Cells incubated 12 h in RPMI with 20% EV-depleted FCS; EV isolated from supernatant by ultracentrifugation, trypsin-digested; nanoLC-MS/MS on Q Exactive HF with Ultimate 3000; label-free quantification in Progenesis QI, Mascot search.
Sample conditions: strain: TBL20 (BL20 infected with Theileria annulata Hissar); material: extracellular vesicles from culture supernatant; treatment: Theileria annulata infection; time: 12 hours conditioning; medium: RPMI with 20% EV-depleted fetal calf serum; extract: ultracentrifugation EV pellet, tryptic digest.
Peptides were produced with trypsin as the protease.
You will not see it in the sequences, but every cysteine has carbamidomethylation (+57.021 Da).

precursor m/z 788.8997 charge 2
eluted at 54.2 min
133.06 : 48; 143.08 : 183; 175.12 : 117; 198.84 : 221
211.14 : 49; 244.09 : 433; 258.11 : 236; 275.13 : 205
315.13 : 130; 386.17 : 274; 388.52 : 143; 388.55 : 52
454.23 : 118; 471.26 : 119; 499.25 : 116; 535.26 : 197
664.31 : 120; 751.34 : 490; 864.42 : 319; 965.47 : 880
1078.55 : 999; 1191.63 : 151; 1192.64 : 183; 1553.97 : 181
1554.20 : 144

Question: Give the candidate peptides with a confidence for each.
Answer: AADQIITLSETVCR
Conf.: near certain, 99%

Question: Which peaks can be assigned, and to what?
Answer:
b(2)+: 143.08
y(1)+: 175.12
int(DQ): 244.09
b(3)+: 258.11
int(ADQ): 315.13
b(4)+: 386.17
a(5)+: 471.26
b(5)+: 499.25
y(4)+: 535.26
y(5)+: 664.31
y(6)+: 751.34
y(7)+: 864.42
y(8)+: 965.47
y(9)+: 1078.55
y(10)+: 1191.63
y(10)+ 13C: 1192.64

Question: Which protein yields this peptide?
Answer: Urokinase plasminogen activator surface receptor (PLAUR, Q05588), residues 79 to 92 (other genes whose proteins hold it: 1).

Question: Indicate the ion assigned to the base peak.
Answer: m/z 1078.55 is due to y(9)+, that is, the last 9 residues (ITLSETVCR), charge 1+.